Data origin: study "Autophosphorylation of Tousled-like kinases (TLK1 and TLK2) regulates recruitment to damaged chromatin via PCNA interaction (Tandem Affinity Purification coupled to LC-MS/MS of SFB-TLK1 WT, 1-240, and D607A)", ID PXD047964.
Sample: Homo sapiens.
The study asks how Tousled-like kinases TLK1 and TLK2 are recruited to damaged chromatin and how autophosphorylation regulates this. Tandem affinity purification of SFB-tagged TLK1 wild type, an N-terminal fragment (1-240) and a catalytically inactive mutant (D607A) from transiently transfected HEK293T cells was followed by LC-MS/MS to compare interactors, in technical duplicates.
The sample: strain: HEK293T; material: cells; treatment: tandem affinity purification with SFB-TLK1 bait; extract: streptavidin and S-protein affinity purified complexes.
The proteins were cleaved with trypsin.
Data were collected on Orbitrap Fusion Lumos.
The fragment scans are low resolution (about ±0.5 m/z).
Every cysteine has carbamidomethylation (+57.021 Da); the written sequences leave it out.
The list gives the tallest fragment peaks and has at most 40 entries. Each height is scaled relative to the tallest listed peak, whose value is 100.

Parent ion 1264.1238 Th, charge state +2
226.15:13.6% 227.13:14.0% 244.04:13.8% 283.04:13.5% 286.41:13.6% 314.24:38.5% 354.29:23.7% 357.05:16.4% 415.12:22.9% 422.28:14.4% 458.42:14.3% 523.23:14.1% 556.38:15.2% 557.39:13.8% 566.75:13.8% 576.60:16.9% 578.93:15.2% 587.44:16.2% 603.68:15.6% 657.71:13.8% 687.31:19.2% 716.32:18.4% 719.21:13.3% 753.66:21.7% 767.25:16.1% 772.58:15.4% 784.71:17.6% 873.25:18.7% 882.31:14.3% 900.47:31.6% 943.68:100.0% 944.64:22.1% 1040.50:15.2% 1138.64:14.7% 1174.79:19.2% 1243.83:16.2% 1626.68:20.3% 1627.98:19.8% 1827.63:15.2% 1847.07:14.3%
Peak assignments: {"357.05": "y3", "458.42": "y4", "943.68": "y8", "1627.98": "y15", "314.24": "b3", "556.38": "b5", "900.47": "b8", "716.32": "y6-NH3", "882.31": "b8-H2O", "286.41": "a3", "944.64": "y8 13C"}
Call: LEAIETQDPSLGCGLPLN(deam)CTPIK - medium